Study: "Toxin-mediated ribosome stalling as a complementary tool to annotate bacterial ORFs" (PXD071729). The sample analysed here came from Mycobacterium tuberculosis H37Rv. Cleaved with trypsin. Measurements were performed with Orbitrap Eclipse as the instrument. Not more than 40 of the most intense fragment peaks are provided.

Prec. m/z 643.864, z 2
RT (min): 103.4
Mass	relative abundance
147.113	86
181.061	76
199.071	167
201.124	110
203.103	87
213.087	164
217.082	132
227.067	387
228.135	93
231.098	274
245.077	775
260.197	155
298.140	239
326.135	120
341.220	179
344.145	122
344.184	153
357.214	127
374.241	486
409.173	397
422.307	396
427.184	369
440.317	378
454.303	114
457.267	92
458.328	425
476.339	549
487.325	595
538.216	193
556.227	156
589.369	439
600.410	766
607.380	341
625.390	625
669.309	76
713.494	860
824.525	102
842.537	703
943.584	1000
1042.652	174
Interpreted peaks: 147.113 -> y1 +K, 260.197 -> y2 +L, 374.241 -> y3 +N, 487.325 -> y4 +L, 600.410 -> y5 +I, 713.494 -> y6 +I, 842.537 -> y7 +E, 943.584 -> y8 +T, 1042.652 -> y9 +V, 245.077 -> b2 +ED, 344.145 -> b3 +V, 357.214 -> y3-NH3, 824.525 -> y7-H2O, 227.067 -> b2-H2O, 326.135 -> b3-H2O, 427.184 -> b4-H2O, 556.227 -> b5-H2O, 669.309 -> b6-H2O, 217.082 -> a2, 201.124 -> internal VT, 203.103 -> internal TE-CO, 213.087 -> internal TE-H2O, 228.135 -> internal LN, 231.098 -> internal TE, 341.220 -> internal ILN, 344.184 -> internal TEI, 454.303 -> internal IILN, 457.267 -> internal TEII
Top hit: EDVTEIILNLK [0.99]
Modified residues: none; Chemical formula: C57H99N13O20; Calculated mass: 1285.7129 Da; Backbone bonds with an ion: 9 of 10; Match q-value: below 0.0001; Neutral mass: 1285.713 Da; Order taken from the database: E1-D2